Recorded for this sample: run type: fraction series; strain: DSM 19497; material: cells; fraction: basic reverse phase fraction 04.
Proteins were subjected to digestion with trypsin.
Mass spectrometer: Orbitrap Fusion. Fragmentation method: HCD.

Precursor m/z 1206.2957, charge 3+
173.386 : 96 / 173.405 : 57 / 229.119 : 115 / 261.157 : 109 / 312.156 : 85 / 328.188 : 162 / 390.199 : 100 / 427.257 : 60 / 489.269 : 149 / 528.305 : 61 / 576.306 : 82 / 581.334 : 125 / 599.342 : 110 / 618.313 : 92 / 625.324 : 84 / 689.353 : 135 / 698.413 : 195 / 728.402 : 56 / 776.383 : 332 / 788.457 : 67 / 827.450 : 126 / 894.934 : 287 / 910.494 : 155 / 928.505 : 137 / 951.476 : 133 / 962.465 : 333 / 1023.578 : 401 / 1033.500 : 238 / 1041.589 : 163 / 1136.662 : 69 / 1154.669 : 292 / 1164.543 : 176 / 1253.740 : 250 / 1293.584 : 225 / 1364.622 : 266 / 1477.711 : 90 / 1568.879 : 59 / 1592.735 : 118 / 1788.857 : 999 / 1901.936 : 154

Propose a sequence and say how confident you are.
DLVVTAVETLLVSDLFLPVDIAEMAWSAEVENK (0.99)

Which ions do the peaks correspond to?
- 229.12: b2
- 261.16: y2
- 312.16: int(PVD)
- 328.19: b3
- 390.20: y3
- 427.26: b4
- 489.27: y4
- 528.31: b5
- 581.33: b6-H2O
- 599.34: b6
- 618.31: y5
- 625.32: int(PVDIAE)
- 689.35: y6
- 698.41: b7
- 776.38: y7
- 827.45: b8
- 894.93: y16++
- 910.49: b9-H2O
- 928.51: b9
- 951.48: y17++
- 962.47: y8
- 1023.58: b10-H2O
- 1033.50: y9
- 1041.59: b10
- 1136.66: b11-H2O
- 1154.67: b11
- 1164.54: y10
- 1253.74: b12
- 1293.58: y11
- 1364.62: y12
- 1477.71: y13
- 1568.88: b15
- 1592.74: y14
- 1788.86: y16
- 1901.94: y17

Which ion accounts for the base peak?
The annotation at m/z 1788.857 is y16, which stands for the last 16 residues (PVDIAEMAWSAEVENK), charge 1+.

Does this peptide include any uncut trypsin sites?
Zero.

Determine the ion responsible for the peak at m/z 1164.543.
The annotation at m/z 1164.543 is y10, which stands for the last 10 residues (MAWSAEVENK), charge 1+.

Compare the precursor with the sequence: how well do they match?
The error is +0.5 ppm, given a calculated m/z of 1206.2951.